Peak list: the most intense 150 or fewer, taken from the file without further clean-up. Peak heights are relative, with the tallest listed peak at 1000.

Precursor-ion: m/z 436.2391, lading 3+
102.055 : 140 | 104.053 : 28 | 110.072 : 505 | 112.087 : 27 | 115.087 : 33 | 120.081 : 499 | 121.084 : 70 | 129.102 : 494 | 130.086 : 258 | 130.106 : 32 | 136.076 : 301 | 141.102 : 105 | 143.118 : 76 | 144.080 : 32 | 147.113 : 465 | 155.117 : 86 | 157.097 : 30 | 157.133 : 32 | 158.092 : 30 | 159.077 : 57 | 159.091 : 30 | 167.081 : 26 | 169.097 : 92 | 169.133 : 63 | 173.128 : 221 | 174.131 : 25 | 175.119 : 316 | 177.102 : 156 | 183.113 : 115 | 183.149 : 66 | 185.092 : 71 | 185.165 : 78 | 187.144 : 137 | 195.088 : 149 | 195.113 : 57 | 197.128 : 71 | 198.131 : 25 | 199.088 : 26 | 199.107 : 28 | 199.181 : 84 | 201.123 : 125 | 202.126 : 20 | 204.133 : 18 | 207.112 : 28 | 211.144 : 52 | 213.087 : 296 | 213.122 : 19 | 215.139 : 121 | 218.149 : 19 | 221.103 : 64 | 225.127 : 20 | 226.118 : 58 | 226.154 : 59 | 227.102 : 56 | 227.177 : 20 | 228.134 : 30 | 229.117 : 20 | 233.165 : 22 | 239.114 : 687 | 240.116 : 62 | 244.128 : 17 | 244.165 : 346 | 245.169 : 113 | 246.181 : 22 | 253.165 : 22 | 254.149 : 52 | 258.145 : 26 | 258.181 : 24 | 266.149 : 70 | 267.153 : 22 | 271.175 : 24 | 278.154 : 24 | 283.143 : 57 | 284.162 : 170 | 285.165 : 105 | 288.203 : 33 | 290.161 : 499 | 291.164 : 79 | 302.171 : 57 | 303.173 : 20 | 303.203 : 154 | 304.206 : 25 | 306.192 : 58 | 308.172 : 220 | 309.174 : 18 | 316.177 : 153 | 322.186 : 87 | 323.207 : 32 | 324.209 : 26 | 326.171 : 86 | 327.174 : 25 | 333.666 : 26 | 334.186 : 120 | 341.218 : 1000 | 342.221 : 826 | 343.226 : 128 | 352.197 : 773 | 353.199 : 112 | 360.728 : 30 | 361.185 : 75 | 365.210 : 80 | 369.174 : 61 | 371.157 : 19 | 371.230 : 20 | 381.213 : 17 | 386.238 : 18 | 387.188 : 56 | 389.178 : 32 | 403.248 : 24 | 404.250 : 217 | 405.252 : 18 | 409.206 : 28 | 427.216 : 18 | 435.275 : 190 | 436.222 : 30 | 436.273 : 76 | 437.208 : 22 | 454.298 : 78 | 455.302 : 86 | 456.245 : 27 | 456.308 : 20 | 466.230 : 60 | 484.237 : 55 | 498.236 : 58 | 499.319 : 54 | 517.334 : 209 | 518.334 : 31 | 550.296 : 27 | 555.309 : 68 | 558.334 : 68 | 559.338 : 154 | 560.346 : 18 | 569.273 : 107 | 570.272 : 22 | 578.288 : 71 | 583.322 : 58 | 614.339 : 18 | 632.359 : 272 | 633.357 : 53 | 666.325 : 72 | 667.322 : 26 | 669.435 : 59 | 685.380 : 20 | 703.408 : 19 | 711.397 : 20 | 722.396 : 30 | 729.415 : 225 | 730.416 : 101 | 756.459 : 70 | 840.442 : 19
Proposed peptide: HTLPEPDLTGVK
Estimated confidence: 99%
Elemental formula: C58H95N15O19; Precursor mass error: +2.0 ppm; From protein: ATP-dependent 6-phosphofructokinase (emp-3, Q7SI23); Location: 821-832; Protein's organism: Neurospora crassa; Neutral mass: 1305.695 Da
Labelled peaks: 147.113 = y1 | 246.181 = y2 | 303.203 = y3 | 404.250 = y4 | 517.334 = y5 | 632.359 = y6 | 729.415 = y7 | 365.210 = y7++ | 239.114 = b2 | 352.197 = b3 | 225.127 = b4++ | 578.288 = b5 | 129.102 = y1-H2O | 130.086 = y1-NH3 | 386.238 = y4-H2O | 499.319 = y5-H2O | 308.172 = y6-NH3++ | 711.397 = y7-H2O | 840.442 = y8-H2O | 221.103 = b2-H2O | 334.186 = b3-H2O | 550.296 = a5 | 258.145 = internal TGV | 326.171 = internal PDL | 371.230 = internal LTGV | 387.188 = internal DLTG | 427.216 = internal PDLT | 484.237 = internal PDLTG | 102.055 = imm(E) | 110.072 = imm(H) | 130.106 = y1-H2O M+1 | 240.116 = b2 M+1 | 304.206 = y3 M+1 | 327.174 = internal PDL M+1 | 353.199 = b3 M+1 | 405.252 = y4 M+1 | 518.334 = y5 M+1 | 633.357 = y6 M+1 | 730.416 = y7 M+1

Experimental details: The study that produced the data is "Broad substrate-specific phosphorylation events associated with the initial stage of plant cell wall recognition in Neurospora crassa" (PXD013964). The sample comes from Neurospora crassa. Conditions of this sample: strain: FGSC 2489; genotype: wild type; medium: Vogel's salts, pre-grown on 2% sucrose; treatment: glucomannodextrins; dose: 2 mM; time: 2 minute. The peptides come from proteins digested with trypsin. The instrument used was Q Exactive.